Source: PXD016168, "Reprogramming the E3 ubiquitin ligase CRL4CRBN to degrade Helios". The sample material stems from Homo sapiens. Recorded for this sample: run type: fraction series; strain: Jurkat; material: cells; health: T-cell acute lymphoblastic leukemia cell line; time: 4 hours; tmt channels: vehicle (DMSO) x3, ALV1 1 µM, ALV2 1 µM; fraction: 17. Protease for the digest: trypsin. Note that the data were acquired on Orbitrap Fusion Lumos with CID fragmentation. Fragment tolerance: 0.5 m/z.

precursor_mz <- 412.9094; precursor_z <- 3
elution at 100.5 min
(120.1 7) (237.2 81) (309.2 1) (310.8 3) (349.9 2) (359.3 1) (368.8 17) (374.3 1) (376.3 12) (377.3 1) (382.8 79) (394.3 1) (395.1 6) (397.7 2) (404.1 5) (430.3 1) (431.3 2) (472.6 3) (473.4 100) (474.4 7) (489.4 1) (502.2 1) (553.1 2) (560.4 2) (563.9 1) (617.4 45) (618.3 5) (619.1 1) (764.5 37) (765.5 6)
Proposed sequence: (tmt)-SGWGFPK(tmt)
ID confidence: 0.98
Molecular formula: C54[13C]8H91N11[15N]2O13
Precursor error: -0.4 ppm
Explained intensity: 89%
Cleavages seen: 5 of 6
Organism: Homo sapiens
Ions assigned: F immonium (120.1), y2++ (237.2), y3++ (310.8), b2+ (374.3), y1+ (376.3), y1+ iso1 (377.3), b5++ (382.8), y2+ (473.4), y2+ iso1 (474.4), b3+ (560.4), b4+ (617.4), b4+ iso1 (618.3), b5+ (764.5), b5+ iso1 (765.5)